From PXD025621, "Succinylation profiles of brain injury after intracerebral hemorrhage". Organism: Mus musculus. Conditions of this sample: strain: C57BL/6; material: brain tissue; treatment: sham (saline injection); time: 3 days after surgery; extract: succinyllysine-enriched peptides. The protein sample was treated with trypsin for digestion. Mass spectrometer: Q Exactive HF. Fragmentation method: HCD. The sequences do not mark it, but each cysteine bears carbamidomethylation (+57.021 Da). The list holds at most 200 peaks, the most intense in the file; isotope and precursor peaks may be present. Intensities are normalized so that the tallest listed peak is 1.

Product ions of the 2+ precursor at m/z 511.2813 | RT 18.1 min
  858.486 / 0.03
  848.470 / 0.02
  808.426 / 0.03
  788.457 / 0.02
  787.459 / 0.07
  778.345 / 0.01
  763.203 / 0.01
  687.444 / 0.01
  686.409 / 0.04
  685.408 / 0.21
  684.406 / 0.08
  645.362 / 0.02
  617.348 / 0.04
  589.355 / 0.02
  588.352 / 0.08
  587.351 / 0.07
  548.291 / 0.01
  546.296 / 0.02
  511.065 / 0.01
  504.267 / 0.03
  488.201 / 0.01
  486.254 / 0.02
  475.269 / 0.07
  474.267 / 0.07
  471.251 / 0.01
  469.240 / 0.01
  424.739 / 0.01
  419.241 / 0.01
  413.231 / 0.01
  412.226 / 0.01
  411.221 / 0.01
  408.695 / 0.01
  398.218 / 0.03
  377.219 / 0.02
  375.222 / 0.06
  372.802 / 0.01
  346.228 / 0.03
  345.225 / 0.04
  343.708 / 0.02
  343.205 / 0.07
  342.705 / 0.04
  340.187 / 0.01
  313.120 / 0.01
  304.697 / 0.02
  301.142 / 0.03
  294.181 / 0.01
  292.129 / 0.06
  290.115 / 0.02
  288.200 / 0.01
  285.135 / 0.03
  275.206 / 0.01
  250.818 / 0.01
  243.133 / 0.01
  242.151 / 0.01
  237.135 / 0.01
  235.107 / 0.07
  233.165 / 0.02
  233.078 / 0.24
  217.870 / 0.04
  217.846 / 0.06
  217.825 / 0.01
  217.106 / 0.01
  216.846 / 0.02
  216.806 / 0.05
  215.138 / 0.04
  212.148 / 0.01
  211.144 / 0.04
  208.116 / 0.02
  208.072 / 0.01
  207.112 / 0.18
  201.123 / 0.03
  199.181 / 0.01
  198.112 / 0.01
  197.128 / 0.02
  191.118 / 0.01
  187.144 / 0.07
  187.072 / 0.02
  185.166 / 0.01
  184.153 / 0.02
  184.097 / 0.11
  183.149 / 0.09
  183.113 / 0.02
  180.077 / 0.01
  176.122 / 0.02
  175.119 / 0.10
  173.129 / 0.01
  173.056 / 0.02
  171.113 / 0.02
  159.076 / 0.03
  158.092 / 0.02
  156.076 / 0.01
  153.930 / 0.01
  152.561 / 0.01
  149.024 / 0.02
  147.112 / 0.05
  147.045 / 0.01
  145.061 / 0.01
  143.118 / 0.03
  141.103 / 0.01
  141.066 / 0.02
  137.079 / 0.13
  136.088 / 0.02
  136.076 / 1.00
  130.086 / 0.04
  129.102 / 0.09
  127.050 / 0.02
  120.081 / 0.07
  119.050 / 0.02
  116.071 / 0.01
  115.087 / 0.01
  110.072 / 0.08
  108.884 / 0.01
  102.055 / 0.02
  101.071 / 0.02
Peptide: YAGLLEK(succ)K (99%)
Mods: succinylation on K7
Theoretical neutral mass: 1020.5492 Da
Error: -1.1 ppm
Bonds covered: 7 of 7
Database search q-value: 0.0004
Source protein: Platelet-activating factor acetylhydrolase IB subunit beta (Pafah1b1, P63005)
Species: Mus musculus
Residues whose order the peaks leave open: none
Fragment ions:
- imm Y, 136.08
- a2, 207.11
- imm Y 13C, 137.08
- y1-18, 129.10
- b2, 235.11
- y6, 787.46
- y2, 375.22
- b3, 292.13
- y1, 147.11
- y4, 617.35
- y1-17, 130.09
- y7, 858.49
- y3, 504.27
- imm E, 102.06
- a2 13C, 208.12
- y6 13C, 788.46
- y3-18, 486.25
- AGL internal, 242.15